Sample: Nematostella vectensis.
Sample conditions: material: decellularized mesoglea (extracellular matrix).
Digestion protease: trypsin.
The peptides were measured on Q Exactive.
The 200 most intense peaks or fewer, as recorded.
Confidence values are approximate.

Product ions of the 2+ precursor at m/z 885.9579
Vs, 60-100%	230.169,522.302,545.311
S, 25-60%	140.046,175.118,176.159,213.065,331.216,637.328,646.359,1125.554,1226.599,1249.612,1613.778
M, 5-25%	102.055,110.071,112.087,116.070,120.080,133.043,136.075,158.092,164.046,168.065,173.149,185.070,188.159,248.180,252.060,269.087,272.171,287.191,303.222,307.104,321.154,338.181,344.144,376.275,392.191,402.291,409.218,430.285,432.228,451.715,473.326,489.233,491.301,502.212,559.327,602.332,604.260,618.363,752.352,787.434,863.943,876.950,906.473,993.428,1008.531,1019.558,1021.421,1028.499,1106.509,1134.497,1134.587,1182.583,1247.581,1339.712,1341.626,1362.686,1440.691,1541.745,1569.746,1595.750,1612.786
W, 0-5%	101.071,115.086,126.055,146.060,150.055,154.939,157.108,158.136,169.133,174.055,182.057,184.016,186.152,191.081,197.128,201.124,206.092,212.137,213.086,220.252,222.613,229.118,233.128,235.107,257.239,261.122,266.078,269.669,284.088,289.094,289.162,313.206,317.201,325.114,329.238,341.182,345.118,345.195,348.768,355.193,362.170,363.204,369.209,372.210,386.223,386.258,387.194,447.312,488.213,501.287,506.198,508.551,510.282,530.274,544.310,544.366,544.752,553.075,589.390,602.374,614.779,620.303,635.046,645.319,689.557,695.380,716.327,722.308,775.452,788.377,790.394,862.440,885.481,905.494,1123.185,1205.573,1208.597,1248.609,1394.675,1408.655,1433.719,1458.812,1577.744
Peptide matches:
#1 [+229.1629]-TVDTPYLDDLAYR: confident, 99%
Mods: a TMT 6/10/11-plex tag on the N-terminus
Mass error: -1.5 ppm
Backbone bonds with an ion: 12 of 12
Measured neutral mass: 1769.901 Da
Order not shown by the fragments: none
Fragment annotation: 175.118 is y1+, 338.181 is y2+, 409.218 is y3+, 522.302 is y4+, 637.328 is y5+, 752.352 is y6+, 1028.499 is y8+, 1125.554 is y9+, 1226.599 is y10+, 1341.626 is y11+, 1440.691 is y12+, 331.216 is b1+, 430.285 is b2+, 545.311 is b3+, 646.359 is b4+, 906.473 is b6+, 1019.558 is b7+, 1134.587 is b8+, 1249.612 is b9+, 1362.686 is b10+, 1433.719 is b11+, 157.108 is y1-H2O+, 158.092 is y1-NH3+, 321.154 is y2-NH3+, 392.191 is y3-NH3+, 620.303 is y5-NH3+, 1208.597 is y10-H2O+, 303.222 is a1+, 402.291 is a2+, 618.363 is a4+, 876.950 is precursor-H2O++, 201.124 is int LD-CO, 229.118 is int LD, 233.128 is int PY-CO, 235.107 is int AY, 261.122 is int PY, 344.144 is int LDD, 362.170 is int TPY, 489.233 is int PYLD, 604.260 is int PYLDD, 112.087 is Imm-R-NH3, 136.075 is Imm-Y, 230.169 is whole tag